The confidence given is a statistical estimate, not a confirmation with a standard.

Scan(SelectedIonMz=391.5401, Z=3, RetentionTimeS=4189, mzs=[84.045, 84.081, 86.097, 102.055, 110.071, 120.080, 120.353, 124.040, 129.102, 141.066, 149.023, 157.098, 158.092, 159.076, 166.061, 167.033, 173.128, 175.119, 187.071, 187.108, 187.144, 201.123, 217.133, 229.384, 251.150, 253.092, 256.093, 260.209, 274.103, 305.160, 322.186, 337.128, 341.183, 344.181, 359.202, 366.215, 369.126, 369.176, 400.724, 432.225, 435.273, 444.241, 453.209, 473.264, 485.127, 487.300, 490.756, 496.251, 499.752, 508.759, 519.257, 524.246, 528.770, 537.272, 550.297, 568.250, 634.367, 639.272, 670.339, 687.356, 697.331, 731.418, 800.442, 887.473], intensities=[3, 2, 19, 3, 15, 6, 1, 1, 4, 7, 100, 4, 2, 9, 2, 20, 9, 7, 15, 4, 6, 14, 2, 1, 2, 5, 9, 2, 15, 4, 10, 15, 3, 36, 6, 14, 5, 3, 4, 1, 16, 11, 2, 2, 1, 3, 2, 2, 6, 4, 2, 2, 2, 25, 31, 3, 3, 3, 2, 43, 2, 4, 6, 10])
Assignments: 175.119 y1 +R; 322.186 y2 +F; 435.273 y3 +I; 550.297 y4 +D; 687.356 y5 +H; 344.181 y5++; 800.442 y6 +I; 400.724 y6++; 887.473 y7 +S; 444.241 y7++; 508.759 y8++ +E; 537.272 y9++ +G; 157.098 b2 +VG; 499.752 b9++; 158.092 y1-NH3; 305.160 y2-NH3; 129.102 a2; 159.076 internal GE-CO; 173.128 internal SI-CO; 187.071 internal GE; 201.123 internal SI; 251.150 internal IH; 253.092 internal HD; 256.093 internal GES-H2O; 274.103 internal GES; 453.209 internal SIHD; 84.045 imm. E-H2O; 86.097 imm. L/I; 102.055 imm. E; 110.071 imm. H; 120.080 imm. F
Sequence: VGESIHDIFR
Confidence: 0.99
Mods: none | Theoretical neutral mass: 1171.5986 Da | Share of listed intensity explained: 61% | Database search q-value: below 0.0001 | Organism: Bacillus atrophaeus | Precursor neutral mass: 1171.598 Da | Order not shown by the fragments: none

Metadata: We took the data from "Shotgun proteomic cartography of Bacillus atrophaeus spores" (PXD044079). Sampled organism(s): Bacillus atrophaeus ATCC 9372. The sample: strain: ATCC 9372; material: spores; extract: SDS-PAGE single band, trypsin digest. Digest: trypsin. What were the spectra measured on? Q Exactive HF.